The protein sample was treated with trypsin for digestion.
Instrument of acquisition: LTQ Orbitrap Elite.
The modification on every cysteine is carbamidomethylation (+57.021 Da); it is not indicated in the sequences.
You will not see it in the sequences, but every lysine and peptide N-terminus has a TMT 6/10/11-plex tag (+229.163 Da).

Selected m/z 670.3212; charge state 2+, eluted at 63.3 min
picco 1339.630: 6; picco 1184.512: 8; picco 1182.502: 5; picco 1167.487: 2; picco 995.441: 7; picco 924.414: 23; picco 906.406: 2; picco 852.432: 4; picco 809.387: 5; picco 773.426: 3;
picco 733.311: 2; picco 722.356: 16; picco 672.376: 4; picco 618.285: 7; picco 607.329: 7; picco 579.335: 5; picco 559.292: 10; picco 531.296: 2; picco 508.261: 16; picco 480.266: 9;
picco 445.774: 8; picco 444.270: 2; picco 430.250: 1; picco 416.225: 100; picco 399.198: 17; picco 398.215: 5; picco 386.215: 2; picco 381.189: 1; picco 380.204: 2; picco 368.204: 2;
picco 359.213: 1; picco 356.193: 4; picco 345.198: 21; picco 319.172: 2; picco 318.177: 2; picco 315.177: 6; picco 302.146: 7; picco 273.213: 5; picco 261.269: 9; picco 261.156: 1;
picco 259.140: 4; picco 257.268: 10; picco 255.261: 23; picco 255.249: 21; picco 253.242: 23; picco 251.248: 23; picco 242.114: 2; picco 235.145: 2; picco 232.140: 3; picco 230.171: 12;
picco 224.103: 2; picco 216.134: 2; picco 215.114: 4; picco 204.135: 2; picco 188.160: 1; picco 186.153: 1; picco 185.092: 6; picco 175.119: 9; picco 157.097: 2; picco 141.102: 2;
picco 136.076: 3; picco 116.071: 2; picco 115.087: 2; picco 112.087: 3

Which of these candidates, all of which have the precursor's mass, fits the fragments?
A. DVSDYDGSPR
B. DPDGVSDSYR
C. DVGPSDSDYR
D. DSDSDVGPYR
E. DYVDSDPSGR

Candidate E: DYVDSDPSGR.

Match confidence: 0.99
Peak annotations:
y1 175.119
y2 232.140
y3 319.172
y4 416.225
y6 618.285
y7 733.311
y9 995.441
b1 345.198
b2 508.261
b3 607.329
b4 722.356
b5 809.387
b6 924.414
y2-NH3 215.114
y3-NH3 302.146
y4-H2O 398.215
y4-NH3 399.198
b6-H2O 906.406
a2 480.266
a3 579.335
precursor 1339.630
int. PS-CO 157.097
int. PS 185.092
int. PSG-H2O 224.103
int. PSG 242.114
immonium R-NH3 112.087
immonium Y 136.076
tag ion 230.171